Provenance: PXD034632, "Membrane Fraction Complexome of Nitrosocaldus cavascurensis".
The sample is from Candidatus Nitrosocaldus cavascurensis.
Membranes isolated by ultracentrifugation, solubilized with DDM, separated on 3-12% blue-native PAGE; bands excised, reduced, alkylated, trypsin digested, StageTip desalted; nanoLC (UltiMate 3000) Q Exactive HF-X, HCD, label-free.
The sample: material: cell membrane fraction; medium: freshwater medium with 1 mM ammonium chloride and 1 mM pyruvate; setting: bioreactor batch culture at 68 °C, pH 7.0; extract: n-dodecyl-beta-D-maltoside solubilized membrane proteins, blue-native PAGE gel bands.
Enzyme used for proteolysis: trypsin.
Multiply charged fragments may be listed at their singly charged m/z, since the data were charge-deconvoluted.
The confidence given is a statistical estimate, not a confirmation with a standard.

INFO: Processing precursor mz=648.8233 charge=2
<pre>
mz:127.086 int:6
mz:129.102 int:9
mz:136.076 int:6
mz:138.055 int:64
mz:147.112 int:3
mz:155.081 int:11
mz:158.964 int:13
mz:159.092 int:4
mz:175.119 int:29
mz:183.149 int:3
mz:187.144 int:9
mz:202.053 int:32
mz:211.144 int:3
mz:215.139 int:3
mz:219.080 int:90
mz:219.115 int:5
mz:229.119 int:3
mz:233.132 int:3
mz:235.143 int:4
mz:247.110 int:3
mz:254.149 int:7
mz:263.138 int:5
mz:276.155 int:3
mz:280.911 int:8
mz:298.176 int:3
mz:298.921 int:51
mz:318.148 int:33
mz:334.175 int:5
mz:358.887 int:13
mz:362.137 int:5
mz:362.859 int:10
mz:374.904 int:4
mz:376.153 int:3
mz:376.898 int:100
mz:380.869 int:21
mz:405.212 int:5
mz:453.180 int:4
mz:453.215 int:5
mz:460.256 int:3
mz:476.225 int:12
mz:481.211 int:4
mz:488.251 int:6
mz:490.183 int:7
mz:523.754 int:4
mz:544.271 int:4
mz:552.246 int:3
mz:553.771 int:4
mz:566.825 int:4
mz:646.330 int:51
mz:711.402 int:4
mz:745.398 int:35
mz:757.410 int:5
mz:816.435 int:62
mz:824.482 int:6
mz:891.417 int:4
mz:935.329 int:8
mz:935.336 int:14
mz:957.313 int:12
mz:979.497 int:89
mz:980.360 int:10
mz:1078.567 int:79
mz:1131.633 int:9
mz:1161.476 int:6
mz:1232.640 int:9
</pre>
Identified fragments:
ion	m/z
y1 +R	175.119
y3 +WD	476.225
y5 +GI	646.330
y6 +V	745.398
y7 +A	816.435
y8 +Y	979.497
y9 +V	1078.567
b2 +AM[Oxidation]	219.080
b3 +V	318.148
b4 +Y	481.211
b5 +A	552.246
b2-CH4SO	155.081
b3-CH4SO	254.149
b5-CH4SO	488.251
a4	453.215
internal-M[Oxidation]V-CO	219.115
internal-VY-CO	235.143
internal-M[Oxidation]V	247.110
internal-VY	263.138
internal-VYA	334.175
Y immonium	136.076
W immonium	159.092
Top candidate: AM[Oxidation]VYAVGIWDR (confidence 99%)
Chemical formula: C59H89N15O16S; Monoisotopic mass: 1295.6332 Da; Mass error: -0.9 ppm; Matched intensity: 53%; From protein: Calcineurin-like phosphoesterase domain-containing protein (NCAV_1594, A0A2K5ASY1); Position in protein: 540-550; Protein's organism: Candidatus Nitrosocaldus; Stretches of unproven order: A1-M2, G7-I8, W9-D10